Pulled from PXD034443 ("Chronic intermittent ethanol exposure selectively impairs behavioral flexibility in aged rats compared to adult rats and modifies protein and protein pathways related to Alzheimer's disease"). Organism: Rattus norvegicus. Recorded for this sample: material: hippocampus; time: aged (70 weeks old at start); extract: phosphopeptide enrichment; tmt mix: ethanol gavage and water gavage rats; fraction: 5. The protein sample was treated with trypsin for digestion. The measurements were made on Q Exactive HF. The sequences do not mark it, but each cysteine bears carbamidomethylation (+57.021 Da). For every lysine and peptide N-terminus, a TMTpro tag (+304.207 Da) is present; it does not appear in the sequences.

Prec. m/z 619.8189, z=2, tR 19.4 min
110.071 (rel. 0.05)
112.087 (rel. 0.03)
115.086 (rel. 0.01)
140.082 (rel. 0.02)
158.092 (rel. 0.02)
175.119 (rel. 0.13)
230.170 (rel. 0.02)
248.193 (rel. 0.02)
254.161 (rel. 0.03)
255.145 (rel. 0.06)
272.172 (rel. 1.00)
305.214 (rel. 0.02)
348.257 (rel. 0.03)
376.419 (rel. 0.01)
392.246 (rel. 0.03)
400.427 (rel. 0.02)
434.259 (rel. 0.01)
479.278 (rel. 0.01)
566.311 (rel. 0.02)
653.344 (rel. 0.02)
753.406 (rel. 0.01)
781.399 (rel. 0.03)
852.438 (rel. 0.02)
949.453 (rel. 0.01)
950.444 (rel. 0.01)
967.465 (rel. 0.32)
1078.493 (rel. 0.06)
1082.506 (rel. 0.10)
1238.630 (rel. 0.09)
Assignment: SSSSQADPR 99%
Monoisotopic mass: 1237.6223 Da | Error: +0.7 ppm | Matched intensity: 84% | Cleavages seen: 8 of 8 | Neutral mass: 1237.623 Da
Explained peaks:
112.087: imm(R-NH3)
158.092: y1-NH3
175.119: y1
254.161: y2-H2O
255.145: y2-NH3
272.172: y2
305.214: cleaved tag
392.246: b1
479.278: b2
566.311: b3
653.344: b4
753.406: a5
781.399: b5
852.438: b6
949.453: b7-H2O
950.444: b7-NH3
967.465: b7
1238.630: precursor